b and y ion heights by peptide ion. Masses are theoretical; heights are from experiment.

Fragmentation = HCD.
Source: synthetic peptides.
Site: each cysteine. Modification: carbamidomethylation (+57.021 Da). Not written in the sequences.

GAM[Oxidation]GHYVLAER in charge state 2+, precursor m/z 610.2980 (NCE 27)
129.066, 4.8 b2; 175.119, 33.1 y1
276.101, 12.3 b3; 304.162, 9.6 y2
333.123, 8.7 b4; 375.199, 25.4 y3
444.240, 37.2 y7++; 470.182, 31.9 b5
472.751, 28.0 y8++; 488.283, 38.5 y4
546.269, 87.9 y9++; 581.787, 20.1 y10++
587.351, 53.6 y5; 633.245, 26.0 b6
732.313, 21.4 b7; 750.414, 100.0 y6
845.397, 14.1 b8; 887.473, 30.5 y7
916.435, 9.1 b9; 944.495, 66.5 y8
1045.477, 13.0 b10; 1091.530, 4.0 y9

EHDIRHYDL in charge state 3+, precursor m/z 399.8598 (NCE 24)
132.102, 53.1 y1; 247.129, 23.8 y2
267.109, 13.6 b2; 326.164, 11.6 b5++
352.180, 5.9 y5++; 382.136, 27.1 b3
394.694, 17.3 b6++; 408.722, 56.1 y6++
410.192, 4.7 y3; 466.235, 19.9 y7++
476.225, 10.8 b7++; 533.739, 100.0 b8++
534.765, 26.1 y8++; 547.251, 1.6 y4
651.321, 4.7 b5; 703.352, 3.2 y5
788.380, 8.5 b6

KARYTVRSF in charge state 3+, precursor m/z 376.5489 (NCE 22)
166.086, 1.2 y1; 178.624, 0.2 b3++
253.118, 0.9 y2; 254.648, 0.3 y4++
260.156, 0.2 b4++; 305.171, 0.2 y5++
310.679, 0.5 b5++; 360.214, 0.3 b6++
386.703, 0.3 y6++; 409.219, 3.1 y3
438.264, 0.4 b7++; 464.754, 6.3 y7++
500.272, 100.0 y8++; 508.288, 3.9 y4
609.336, 1.3 y5; 772.399, 0.8 y6

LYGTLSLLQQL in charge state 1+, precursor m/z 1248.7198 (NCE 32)
132.102, 16.7 y1; 260.160, 75.1 y2
277.155, 48.9 b2; 334.176, 29.4 b3
388.219, 37.7 y3; 435.224, 100.0 b4
548.308, 36.6 b5; 635.340, 85.5 b6
748.424, 85.5 b7; 861.508, 23.7 b8

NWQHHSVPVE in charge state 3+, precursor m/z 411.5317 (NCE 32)
148.060, 100.0 y1; 301.130, 7.9 b2
352.157, 8.2 b5++; 395.673, 43.0 b6++
445.207, 13.0 b7++; 566.247, 6.7 b4
703.306, 11.3 b5; 790.338, 10.7 b6
889.406, 16.7 b7

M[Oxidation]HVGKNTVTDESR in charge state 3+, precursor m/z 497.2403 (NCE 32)
175.119, 4.3 y1; 221.099, 19.5 b4++
253.614, 0.2 y4++; 262.151, 22.2 y2
285.102, 21.0 b2; 304.138, 3.4 y5++
342.168, 3.5 b6++; 353.672, 0.6 y6++
384.170, 19.0 b3; 391.194, 23.7 y3
392.692, 11.5 b7++; 404.196, 0.2 y7++
441.191, 2.4 b4; 442.226, 4.6 b8++
492.750, 0.4 b9++; 506.221, 20.1 y4
525.265, 2.0 y9++; 550.264, 0.8 b10++
553.775, 6.2 y10++; 569.286, 4.4 b5
603.310, 8.8 y11++; 607.268, 100.0 y5
614.785, 0.2 b11++; 671.839, 3.0 y12++
683.329, 2.1 b6; 706.337, 15.6 y6
784.377, 2.7 b7; 807.384, 8.6 y7
883.445, 0.4 b8; 921.427, 4.7 y8
1049.522, 0.2 y9; 1106.544, 1.0 y10
1205.612, 0.2 y11

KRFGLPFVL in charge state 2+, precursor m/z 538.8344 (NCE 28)
132.102, 6.9 y1; 231.170, 19.9 y2
285.203, 1.4 b2; 301.692, 0.5 b5++
350.219, 8.3 b6++; 378.239, 0.7 y3
423.753, 58.8 b7++; 432.272, 0.5 b3
473.287, 100.0 b8++; 475.292, 10.7 y4
489.293, 0.7 b4; 588.376, 0.6 y5
602.377, 27.1 b5; 699.430, 2.6 b6
792.465, 0.2 y7; 846.498, 41.8 b7
945.567, 9.0 b8; 948.567, 0.8 y8

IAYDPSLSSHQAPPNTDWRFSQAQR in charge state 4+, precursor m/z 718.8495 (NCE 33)
175.119, 22.1 y1; 185.128, 36.8 b2
348.192, 1.6 b3; 463.219, 2.5 b4
534.931, 2.9 y13+++; 539.781, 100.0 y8++
589.305, 3.4 y5; 597.294, 2.8 y9++
646.982, 6.3 y16+++; 647.304, 6.0 b6
647.818, 2.0 y10++; 675.993, 1.9 y17+++
704.839, 1.8 y11++; 705.003, 2.2 y18+++
736.374, 8.8 y6; 742.698, 5.5 y19+++
753.366, 8.3 y12++; 771.709, 6.1 y20+++
789.881, 1.7 b15++; 801.892, 82.5 y13++
804.060, 71.2 y21+++; 837.411, 46.5 y14++
842.402, 13.4 y22+++; 896.757, 10.6 y23+++
901.440, 28.8 y15++; 920.436, 6.5 y24+++
969.970, 18.8 y16++; 1013.486, 16.2 y17++
1057.002, 23.4 y18++; 1078.554, 11.2 y8
1113.544, 6.7 y19++; 1157.060, 4.7 y20++
1205.586, 7.3 y21++; 1263.099, 2.1 y22++